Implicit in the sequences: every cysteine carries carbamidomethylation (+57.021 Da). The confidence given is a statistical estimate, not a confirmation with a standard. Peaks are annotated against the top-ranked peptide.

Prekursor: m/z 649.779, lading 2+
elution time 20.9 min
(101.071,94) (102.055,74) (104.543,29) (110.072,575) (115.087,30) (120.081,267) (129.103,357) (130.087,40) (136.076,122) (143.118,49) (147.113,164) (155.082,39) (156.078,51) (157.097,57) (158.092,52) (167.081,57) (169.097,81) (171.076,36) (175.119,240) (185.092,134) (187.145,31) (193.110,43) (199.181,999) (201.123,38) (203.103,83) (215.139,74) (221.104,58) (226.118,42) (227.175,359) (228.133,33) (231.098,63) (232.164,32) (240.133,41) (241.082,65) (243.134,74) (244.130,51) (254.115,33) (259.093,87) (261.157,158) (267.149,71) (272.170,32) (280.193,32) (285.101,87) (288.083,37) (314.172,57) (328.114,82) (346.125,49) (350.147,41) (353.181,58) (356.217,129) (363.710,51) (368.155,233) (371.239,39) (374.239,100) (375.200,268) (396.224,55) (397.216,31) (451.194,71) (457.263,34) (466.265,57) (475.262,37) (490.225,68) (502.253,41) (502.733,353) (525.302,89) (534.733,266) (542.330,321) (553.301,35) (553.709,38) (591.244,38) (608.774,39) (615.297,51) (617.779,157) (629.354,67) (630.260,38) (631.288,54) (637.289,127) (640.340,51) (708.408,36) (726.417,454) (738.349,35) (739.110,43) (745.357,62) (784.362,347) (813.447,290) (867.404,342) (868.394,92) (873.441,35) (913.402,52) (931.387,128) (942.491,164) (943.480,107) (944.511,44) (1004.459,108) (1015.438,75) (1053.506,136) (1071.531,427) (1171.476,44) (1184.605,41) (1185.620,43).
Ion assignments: y1 +R at 175.119; y3 +AE at 375.200; y4 +D at 490.225; y5 +F at 637.289; y6 +F at 784.362; y7 +M[Oxidation] at 931.387; y8(2+) +H at 534.733; b2 +TE at 231.098; b3 +H at 368.155; y1-NH3 at 158.092; y7-CH4SO at 867.404; y8-CH4SO at 1004.459; y8-CH4SO(2+) at 502.733; b3-H2O at 350.147; b4-CH4SO at 451.194; b9-H2O(2+) at 553.709; a2 at 203.103; precursor-CH4SO(2+) at 617.779; Imm-E at 102.055; Imm-H at 110.072; Imm-F at 120.081
Possible peptides:
* TEHM[Oxidation]FFDAER: 0.99
Chemical formula: C56H79N15O19S
Calculated mass: 1297.5397 Da
Share of listed intensity explained: 34%
Cleavages seen: 7 of 9
Neutral mass: 1297.543 Da
Stretches of unproven order: T1-E2, A8-E9

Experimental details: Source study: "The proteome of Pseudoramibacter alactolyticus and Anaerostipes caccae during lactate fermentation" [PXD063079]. The study's record names Anaerostipes caccae and Pseudoramibacter alactolyticus. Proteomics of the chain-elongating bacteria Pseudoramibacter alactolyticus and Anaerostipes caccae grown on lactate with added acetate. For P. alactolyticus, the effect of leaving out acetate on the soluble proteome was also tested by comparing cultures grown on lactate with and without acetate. Recorded for this sample: material: cells; time: mid-exponential phase. Proteins were cut into peptides with trypsin. MS instrument: Q Exactive | fragmentation: HCD.